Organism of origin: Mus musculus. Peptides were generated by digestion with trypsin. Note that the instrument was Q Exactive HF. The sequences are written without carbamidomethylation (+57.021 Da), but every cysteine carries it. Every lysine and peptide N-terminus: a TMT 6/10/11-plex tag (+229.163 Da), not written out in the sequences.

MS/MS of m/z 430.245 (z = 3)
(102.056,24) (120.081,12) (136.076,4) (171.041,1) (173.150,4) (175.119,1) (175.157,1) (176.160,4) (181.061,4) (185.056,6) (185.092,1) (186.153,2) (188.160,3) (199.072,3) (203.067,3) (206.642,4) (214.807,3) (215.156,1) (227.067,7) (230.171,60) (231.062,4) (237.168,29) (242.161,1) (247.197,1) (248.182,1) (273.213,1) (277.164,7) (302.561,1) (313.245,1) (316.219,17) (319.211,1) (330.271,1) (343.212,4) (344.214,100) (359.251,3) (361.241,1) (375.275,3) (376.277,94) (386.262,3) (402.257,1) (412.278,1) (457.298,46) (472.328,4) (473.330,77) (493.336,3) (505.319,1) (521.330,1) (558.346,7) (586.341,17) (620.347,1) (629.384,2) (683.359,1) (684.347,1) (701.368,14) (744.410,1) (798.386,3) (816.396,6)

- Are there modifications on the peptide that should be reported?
  None to report.

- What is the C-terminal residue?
  Lysine, written K.

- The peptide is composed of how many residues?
  Peptide length = 7 residues.

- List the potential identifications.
  NIEDDPK - 99%

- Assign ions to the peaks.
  [(376.277, "y1"), (473.330, "y2"), (237.168, "y2++"), (344.214, "b1"), (457.298, "b2"), (586.341, "b3"), (701.368, "b4"), (816.396, "b5"), (359.251, "y1-NH3"), (683.359, "b4-H2O"), (684.347, "b4-NH3"), (798.386, "b5-H2O"), (316.219, "a1"), (558.346, "a3"), (203.067, "int(DD-CO)"), (231.062, "int(DD)"), (102.056, "imm(E)"), (230.171, "tag ion")]

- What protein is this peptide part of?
  Nebulin (Neb, A0A571BF58), residues 3291 to 3297.

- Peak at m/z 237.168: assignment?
  For m/z 237.168, the assignment is y2++: the last 2 residues (PK), charge 2+.

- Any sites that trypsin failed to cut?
  No, none.